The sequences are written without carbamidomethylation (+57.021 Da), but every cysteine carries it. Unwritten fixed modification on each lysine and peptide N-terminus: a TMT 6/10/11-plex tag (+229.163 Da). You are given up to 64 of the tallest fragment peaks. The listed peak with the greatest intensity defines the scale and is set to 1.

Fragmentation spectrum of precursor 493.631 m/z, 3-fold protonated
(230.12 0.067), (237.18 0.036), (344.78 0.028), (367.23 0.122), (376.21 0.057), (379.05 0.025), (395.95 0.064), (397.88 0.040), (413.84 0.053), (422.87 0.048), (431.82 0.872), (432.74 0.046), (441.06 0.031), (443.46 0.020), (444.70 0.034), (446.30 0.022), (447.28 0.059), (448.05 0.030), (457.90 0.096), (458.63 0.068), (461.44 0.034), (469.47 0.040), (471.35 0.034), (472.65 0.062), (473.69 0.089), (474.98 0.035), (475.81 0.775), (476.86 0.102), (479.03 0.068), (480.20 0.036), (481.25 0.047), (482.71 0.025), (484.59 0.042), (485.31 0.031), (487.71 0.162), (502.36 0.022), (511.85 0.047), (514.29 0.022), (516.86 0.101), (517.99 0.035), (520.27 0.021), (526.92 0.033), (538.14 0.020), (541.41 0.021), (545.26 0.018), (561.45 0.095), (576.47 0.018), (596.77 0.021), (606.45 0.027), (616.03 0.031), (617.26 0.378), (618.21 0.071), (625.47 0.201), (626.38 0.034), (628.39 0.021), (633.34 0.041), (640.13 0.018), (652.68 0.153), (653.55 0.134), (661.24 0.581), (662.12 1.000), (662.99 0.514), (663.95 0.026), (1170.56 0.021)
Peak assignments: 376.21 (y1), 367.23 (y2++), 431.82 (y3++), 596.77 (y7++), 502.36 (b4), 617.26 (b5), 487.71 (precursor-H2O+++), 618.21 (b5 M+1)
Interpretation: GGTGDEKK
Confidence in the match: 0.99
Mods: only the fixed ones
Monoisotopic mass: 1477.8709 Da
Backbone bonds with an ion: 5 of 7
From protein: Aminoacyl tRNA synthase complex-interacting multifunctional protein 1 (AIMP1, Q12904)
Protein positions: 115-122
Observed mass: 1477.871 Da
Order not fixed by the main ion series: G2-G4

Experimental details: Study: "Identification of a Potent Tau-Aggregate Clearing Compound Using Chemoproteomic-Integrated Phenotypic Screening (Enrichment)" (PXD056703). The biological material was derived from Homo sapiens. Peptides were produced with trypsin as the protease. Recorded with CID fragmentation (instrument: Orbitrap Fusion Lumos). MS2 resolution: low (0.5 m/z tolerance).